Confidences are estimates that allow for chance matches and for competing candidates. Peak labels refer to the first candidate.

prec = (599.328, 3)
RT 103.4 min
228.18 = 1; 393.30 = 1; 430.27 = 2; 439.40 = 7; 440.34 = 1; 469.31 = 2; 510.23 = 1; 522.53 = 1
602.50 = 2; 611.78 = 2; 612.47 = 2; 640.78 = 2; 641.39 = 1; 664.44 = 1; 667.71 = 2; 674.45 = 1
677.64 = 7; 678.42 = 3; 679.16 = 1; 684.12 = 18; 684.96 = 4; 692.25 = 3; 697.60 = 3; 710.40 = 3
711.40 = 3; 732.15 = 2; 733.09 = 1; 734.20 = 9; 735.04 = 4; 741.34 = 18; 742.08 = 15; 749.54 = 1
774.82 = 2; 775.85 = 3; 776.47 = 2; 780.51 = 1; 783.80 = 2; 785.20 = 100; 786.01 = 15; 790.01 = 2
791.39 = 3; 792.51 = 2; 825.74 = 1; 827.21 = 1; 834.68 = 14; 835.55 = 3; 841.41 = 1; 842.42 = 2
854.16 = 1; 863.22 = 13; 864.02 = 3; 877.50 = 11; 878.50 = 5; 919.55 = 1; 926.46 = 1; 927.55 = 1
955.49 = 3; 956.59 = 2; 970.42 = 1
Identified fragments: {"y8": 877.50, "y8 2+": 439.40, "y11 2+ +VVK": 602.50, "y12 2+ +Y": 684.12, "y13 2+ +D": 741.34, "y14 2+ +S": 785.20, "y15 2+ +V": 834.68, "y16 2+ +G": 863.22, "b7": 692.25, "b8 +V": 791.39, "b8 isotope": 792.51, "y8 isotope": 878.50}
Best candidate: AGVSDYVVKPFNSATLK
Match probability: 0.99
Could also be: none
Mods: none; Elemental formula: C82H130N20O25; Monoisotopic mass: 1794.9516 Da; Cleavages seen: 9 of 16; Order not shown by the fragments: P10-K17

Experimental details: Experimental condition: organism: Bdellovibrio bacteriovorus; material: cells; extract: sucrose gradient top fraction (soluble cytosolic proteins); method: LTQ Orbitrap Velos, CID, 120 min stepped gradient. Protease for the digest: trypsin. Fragmentation was done with CID. MS2 resolution: low (0.5 m/z tolerance).